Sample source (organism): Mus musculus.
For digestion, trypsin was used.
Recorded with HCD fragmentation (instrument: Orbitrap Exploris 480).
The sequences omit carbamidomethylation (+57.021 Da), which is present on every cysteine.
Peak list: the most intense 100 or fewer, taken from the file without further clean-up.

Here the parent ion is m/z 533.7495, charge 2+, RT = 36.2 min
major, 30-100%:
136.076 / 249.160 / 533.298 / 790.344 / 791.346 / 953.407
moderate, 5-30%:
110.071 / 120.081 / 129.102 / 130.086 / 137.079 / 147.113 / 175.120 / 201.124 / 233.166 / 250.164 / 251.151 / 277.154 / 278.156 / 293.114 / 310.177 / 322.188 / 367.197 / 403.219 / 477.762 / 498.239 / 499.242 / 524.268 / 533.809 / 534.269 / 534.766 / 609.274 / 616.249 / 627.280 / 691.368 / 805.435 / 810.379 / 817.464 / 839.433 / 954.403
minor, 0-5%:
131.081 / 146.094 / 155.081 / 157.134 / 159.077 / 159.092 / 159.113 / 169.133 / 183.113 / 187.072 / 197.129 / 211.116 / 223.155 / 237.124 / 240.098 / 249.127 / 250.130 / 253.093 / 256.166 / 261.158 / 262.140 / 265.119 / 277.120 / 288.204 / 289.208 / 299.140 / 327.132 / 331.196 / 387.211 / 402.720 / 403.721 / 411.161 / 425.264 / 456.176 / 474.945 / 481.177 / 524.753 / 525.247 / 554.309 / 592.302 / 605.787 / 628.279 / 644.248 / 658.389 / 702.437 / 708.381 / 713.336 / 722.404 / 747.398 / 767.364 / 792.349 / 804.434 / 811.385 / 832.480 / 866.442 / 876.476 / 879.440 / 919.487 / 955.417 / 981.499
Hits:
* LYYEMGYK (confidence 99%)
Molecular formula: C51H71N9O14S | Calculated monoisotopic mass: 1065.4841 Da | Mass error: +0.3 ppm | Cleavages seen: 7 of 7 | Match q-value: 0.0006 | Species: Mus musculus | Termini: one end was not made by the enzyme | Order taken from the database: none
Peak labels: 129.102: y1-H2O; 130.086: y1-NH3; 136.076: Y immonium; 137.079: Y immonium M+1; 147.113: y1; 249.160: a2; 250.164: a2 M+1; 265.119: int(YE-CO); 277.154: b2; 293.114: int(YE); 299.140: int(YY-CO); 310.177: y2; 327.132: int(YY); 367.197: y3; 456.176: int(YYE); 481.177: int(YEMG); 498.239: y4; 499.242: y4 M+1; 609.274: y5-H2O; 627.280: y5; 628.279: y5 M+1; 790.344: y6; 791.346: y6 M+1; 792.349: y6 M+2; 953.407: y7; 954.403: y7 M+1